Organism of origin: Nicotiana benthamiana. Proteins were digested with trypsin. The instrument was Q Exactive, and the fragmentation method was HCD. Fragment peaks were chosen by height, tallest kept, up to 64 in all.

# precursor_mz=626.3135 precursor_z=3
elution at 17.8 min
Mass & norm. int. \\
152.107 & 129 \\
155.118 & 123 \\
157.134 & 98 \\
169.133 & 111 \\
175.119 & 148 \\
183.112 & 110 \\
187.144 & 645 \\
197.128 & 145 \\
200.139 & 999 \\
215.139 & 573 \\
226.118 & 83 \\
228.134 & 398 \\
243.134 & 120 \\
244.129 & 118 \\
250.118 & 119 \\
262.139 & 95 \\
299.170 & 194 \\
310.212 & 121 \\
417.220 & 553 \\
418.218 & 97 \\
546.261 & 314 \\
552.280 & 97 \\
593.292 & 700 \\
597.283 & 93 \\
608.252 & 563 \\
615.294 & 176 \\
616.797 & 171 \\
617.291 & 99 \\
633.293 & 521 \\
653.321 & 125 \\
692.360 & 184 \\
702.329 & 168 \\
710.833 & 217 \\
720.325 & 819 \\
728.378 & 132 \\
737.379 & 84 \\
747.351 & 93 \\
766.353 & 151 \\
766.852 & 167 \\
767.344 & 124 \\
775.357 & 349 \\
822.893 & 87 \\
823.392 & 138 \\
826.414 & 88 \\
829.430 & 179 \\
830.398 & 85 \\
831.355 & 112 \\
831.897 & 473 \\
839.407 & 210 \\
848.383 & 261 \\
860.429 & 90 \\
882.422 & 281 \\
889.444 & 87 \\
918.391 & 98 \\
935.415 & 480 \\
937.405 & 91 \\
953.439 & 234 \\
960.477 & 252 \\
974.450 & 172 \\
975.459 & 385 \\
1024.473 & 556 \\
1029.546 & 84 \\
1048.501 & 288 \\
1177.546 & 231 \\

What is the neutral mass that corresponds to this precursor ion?
Evaluating 3 × (m/z − 1.00728) gives 1875.919 Da.

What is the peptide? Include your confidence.
1. LTIEDKELSQSSEGANR: high

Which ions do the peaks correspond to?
[(175.12, "y_1"), (417.22, "y_4"), (546.26, "y_5"), (633.29, "y_6"), (720.33, "y_7"), (848.38, "y_8"), (935.42, "y_9"), (1048.50, "y_10"), (1177.55, "y_11"), (653.32, "y_12^2"), (710.83, "y_13^2"), (775.36, "y_14^2"), (831.90, "y_15^2"), (882.42, "y_16^2"), (215.14, "b_2"), (829.43, "b_7"), (1029.55, "b_9"), (831.36, "y_8-NH3"), (918.39, "y_9-NH3"), (766.35, "y_14-H2O^2"), (822.89, "y_15-H2O^2"), (823.39, "y_15-NH3^2"), (197.13, "b_2-H2O"), (310.21, "b_3-H2O"), (187.14, "a_2"), (243.13, "internal IE"), (244.13, "internal DK"), (766.85, "y_14-H2O^2 iso1")]
Likely co-fragmented peptide: NIANM(ox)VPAYDK, charge 2, m/z 626.31; its peaks: b_2 228.13, y_2 262.14, b_3 299.17, y_5 593.29, y_6 692.36, y_8 953.44, y_9 1024.47